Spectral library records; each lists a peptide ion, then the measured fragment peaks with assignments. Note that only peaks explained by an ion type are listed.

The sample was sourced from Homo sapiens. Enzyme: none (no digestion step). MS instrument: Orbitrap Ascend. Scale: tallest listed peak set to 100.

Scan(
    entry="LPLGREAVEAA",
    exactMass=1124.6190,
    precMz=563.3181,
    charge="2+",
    moz=[161.092, 183.149, 201.124, 211.144, 229.120, 272.125, 424.268, 624.348, 666.390, 737.431, 802.406, 808.505, 836.500, 915.491, 937.549, 965.543, 994.538, 1012.539, 1036.583],
    i=[15, 11, 3, 8, 3, 7, 3, 5, 3, 15, 19, 6, 46, 44, 4, 100, 13, 88, 28],
    assignment=["y2+", "a2+", "int(VE-CO)", "b2+", "int(VE)", "y3-H2O+", "int(PLGR)", "int(PLGREA)", "b6+", "b7+", "y8+", "a8+", "b8+", "y9+", "a9+", "b9+", "y10-H2O+", "y10+", "b10+"]
)
ID confidence: very high, 99%

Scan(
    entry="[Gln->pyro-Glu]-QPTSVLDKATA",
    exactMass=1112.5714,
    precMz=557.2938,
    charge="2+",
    moz=[191.103, 209.092, 310.139, 379.161, 390.234, 478.230, 496.240, 505.261, 548.293, 600.334, 618.346, 804.454, 905.473, 923.484],
    i=[38, 36, 29, 71, 19, 63, 20, 39, 28, 34, 100, 20, 24, 76],
    assignment=["y2+", "b2+", "b3+", "b4-H2O+", "y4+", "b5-H2O+", "b5+", "y5+", "precursor-H2O++", "y6-H2O+", "y6+", "y8+", "b9-H2O+", "b9+"]
)
ID confidence: very high, 99%

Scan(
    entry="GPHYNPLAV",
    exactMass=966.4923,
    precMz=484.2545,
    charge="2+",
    moz=[110.071, 118.086, 136.076, 183.149, 189.124, 211.144, 235.119, 292.141, 415.174, 455.205, 512.227, 541.252, 552.216, 569.247, 649.273, 666.297, 751.391, 762.356, 779.384, 822.428, 850.420],
    i=[3, 17, 9, 11, 31, 4, 4, 6, 3, 6, 7, 3, 9, 49, 75, 100, 77, 12, 82, 27, 62],
    assignment=["imm(H)", "y1+", "imm(Y)", "int(PL-CO)", "y2+", "int(PL)", "int(PH)", "b3+", "int(HYN)", "b4+", "int(PHYN)", "a5+", "b5-NH3+", "b5+", "b6-NH3+", "b6+", "a7+", "b7-NH3+", "b7+", "a8+", "b8+"]
)
ID confidence: very high, 99%

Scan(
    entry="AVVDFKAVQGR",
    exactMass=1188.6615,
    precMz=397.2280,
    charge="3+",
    moz=[120.081, 143.118, 171.113, 175.119, 187.108, 215.103, 232.141, 276.171, 321.189, 360.199, 459.267, 530.305, 658.401, 731.412, 805.468, 920.494, 1019.562],
    i=[24, 41, 4, 15, 6, 4, 4, 12, 2, 9, 27, 100, 55, 22, 59, 42, 30],
    assignment=["imm(F)", "a2+", "b2+", "y1+", "int(VD-CO)", "int(VD)", "y2+", "int(FK)", "y6-NH3++", "y3+", "y4+", "y5+", "y6+", "b7+", "y7+", "y8+", "y9+"]
)
ID confidence: very high, 99%

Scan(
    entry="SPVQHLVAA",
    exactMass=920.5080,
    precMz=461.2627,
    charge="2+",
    moz=[110.071, 143.118, 157.097, 161.092, 171.113, 185.092, 251.151, 275.143, 284.161, 325.188, 350.219, 365.195, 379.209, 478.281, 521.284, 531.266, 549.277, 575.332, 634.369, 644.351, 662.363, 674.400, 733.438, 737.432, 743.422, 761.429, 832.465, 834.484],
    i=[5, 4, 15, 27, 3, 7, 4, 5, 5, 5, 5, 4, 4, 9, 7, 10, 36, 13, 31, 10, 100, 21, 50, 5, 6, 65, 8, 10],
    assignment=["imm(H)", "int(VA-CO)", "a2+", "y2+", "int(VA)", "b2+", "int(HL)", "b5++", "b3+", "int(PVQ)", "int(HLV)", "int(VQH)", "int(QHL)", "int(VQHL)", "a5+", "b5-H2O+", "b5+", "int(PVQHL)", "a6+", "b6-H2O+", "b6+", "int(PVQHLV)", "a7+", "y7+", "b7-H2O+", "b7+", "b8+", "y8+"]
)
ID confidence: very high, 99%

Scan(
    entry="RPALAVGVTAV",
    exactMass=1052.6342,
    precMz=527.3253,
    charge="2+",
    moz=[118.087, 189.124, 433.266, 509.324, 608.390, 665.410, 736.482, 764.479, 847.519, 865.527],
    i=[10, 19, 16, 9, 22, 59, 14, 56, 100, 53],
    assignment=["y1+", "y2+", "b9++", "b5+", "b6+", "b7+", "a8+", "b8+", "b9-H2O+", "b9+"]
)
ID confidence: very high, 99%